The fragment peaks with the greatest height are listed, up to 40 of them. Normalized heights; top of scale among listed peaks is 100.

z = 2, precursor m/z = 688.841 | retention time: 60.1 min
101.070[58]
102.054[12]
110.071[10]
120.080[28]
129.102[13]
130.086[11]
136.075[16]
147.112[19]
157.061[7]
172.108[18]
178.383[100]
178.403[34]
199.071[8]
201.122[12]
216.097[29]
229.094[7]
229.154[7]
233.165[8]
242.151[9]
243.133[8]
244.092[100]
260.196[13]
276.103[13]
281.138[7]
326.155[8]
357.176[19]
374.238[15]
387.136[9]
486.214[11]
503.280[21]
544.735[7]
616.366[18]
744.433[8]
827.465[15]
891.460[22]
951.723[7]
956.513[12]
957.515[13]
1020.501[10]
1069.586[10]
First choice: [Carbamidomethyl]-ADLEM[Oxidation]QIENLK
Probability: 70%
Alternative assignments: other (confidence 30%)
Neutral mass: 1375.667 Da
Annotated peaks:
101.070[58] a1
102.054[12] imm. E
110.071[10] ?
120.080[28] ?
129.102[13] y1-18
130.086[11] y1-17
136.075[16] ?
147.112[19] y1
157.061[7] ?
172.108[18] ?
178.383[100] ?
178.403[34] ?
199.071[8] ?
201.122[12] ?
216.097[29] a2
229.094[7] ?
229.154[7] ?
233.165[8] ?
242.151[9] QI internal
243.133[8] LE internal
244.092[100] b2
260.196[13] y2
276.103[13] ?
281.138[7] ?
326.155[8] ?
357.176[19] b3
374.238[15] y3
387.136[9] ?
486.214[11] b4
503.280[21] y4
544.735[7] ?
616.366[18] y5
744.433[8] ?
827.465[15] y7-64
891.460[22] y7
951.723[7] ?
956.513[12] ?
957.515[13] ?
1020.501[10] y8
1069.586[10] y9-64

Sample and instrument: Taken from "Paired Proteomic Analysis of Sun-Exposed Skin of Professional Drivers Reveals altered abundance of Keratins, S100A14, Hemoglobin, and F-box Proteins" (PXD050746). The sample comes from Homo sapiens. Recorded for this sample: material: facial skin (microdermabrasion sample). Protein digestion was performed with trypsin. Run on Orbitrap Fusion Lumos, fragmented with HCD.